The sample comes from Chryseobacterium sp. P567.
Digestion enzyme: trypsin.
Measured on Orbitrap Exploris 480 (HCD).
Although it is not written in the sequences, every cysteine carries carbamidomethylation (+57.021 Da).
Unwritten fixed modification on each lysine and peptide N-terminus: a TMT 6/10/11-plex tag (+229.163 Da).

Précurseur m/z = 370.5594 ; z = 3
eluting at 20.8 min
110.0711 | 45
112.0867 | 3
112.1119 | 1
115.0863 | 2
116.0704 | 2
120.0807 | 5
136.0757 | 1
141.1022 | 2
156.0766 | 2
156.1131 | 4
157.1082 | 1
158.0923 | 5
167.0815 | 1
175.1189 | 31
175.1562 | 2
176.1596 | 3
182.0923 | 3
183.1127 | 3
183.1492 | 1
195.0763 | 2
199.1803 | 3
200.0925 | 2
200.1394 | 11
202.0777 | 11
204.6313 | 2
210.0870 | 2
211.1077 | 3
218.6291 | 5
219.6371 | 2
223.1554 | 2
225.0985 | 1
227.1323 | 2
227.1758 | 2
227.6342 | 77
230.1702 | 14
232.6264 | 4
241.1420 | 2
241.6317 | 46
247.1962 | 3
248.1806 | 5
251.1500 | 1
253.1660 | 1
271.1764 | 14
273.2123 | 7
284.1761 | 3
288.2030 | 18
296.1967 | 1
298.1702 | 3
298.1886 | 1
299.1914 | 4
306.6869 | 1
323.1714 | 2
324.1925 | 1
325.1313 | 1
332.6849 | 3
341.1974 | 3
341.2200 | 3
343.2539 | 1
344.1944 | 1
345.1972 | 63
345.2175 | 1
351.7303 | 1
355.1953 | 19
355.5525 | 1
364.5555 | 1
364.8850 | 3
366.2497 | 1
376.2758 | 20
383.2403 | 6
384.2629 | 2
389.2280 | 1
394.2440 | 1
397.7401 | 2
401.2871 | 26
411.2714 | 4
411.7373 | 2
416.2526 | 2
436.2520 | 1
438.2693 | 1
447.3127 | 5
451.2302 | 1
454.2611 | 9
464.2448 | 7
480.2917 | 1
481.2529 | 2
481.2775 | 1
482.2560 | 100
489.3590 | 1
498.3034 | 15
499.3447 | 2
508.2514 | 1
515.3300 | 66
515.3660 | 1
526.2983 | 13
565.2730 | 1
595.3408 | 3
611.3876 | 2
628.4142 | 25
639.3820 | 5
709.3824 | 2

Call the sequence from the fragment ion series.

The neutral mass is 1108.656 Da for the 3+ precursor at m/z 370.5594.

y ladder, starting at 19.018 for water plus a proton, read from the C-terminus:
y1 175.1189: +156.1011 = R
y2 288.2030: +113.0841 = L/I
y3 401.2871: +113.0841 = L/I
y4 515.3300: +114.0429 = N
y5 628.4142: +113.0842 = L/I
Step from the last y ion to MH+: 481.25 = possibly D + H, after taking off the terminal +229.16 (order not shown)

b series read N-terminus first; origin at a proton (1.007):
b1 345.1972: +344.1899 = perhaps D, after taking off the terminal +229.16
b2 482.2560: +137.0588 = H
b3 595.3408: +113.0848 = L/I
b4 709.3824: +114.0416 = N
Delta mass, final b ion to full peptide (MH+ minus water): 382.27 = a gap of unknown composition

What the steps support is [344.1899]HLNLLR; they leave the rest open. L stands for leucine or isoleucine, which have the same mass.

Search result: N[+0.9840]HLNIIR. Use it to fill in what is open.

Gap 344.1899 -> [+229.1629]-N[+0.9840] (344.190)
Whole peptide: calculated 1108.656 Da, measured 1108.656.

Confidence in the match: firm
Fragment annotation: 110.07 -> imm. H, 112.09 -> imm. R-NH3, 157.11 -> y1-H2O, 158.09 -> y1-NH3, 175.12 -> y1, 199.18 -> internal II-CO, 223.16 -> internal HL-CO, 227.18 -> internal II, 230.17 -> whole tag, 232.63 -> b2-H2O^2, 241.63 -> b2^2, 251.15 -> internal HL, 271.18 -> y2-NH3, 288.20 -> y2, 298.17 -> b3^2, 341.22 -> internal LNI, 345.20 -> b1, 355.20 -> b4^2, 364.56 -> p-H2O^3, 364.89 -> p-NH3^3, 383.24 -> y6^2, 384.26 -> y3-NH3, 401.29 -> y3, 411.74 -> b5^2, 454.26 -> a2, 464.24 -> b2-H2O, 482.26 -> b2, 498.30 -> y4-NH3, 515.33 -> y4, 595.34 -> b3, 611.39 -> y5-NH3, 628.41 -> y5, 709.38 -> b4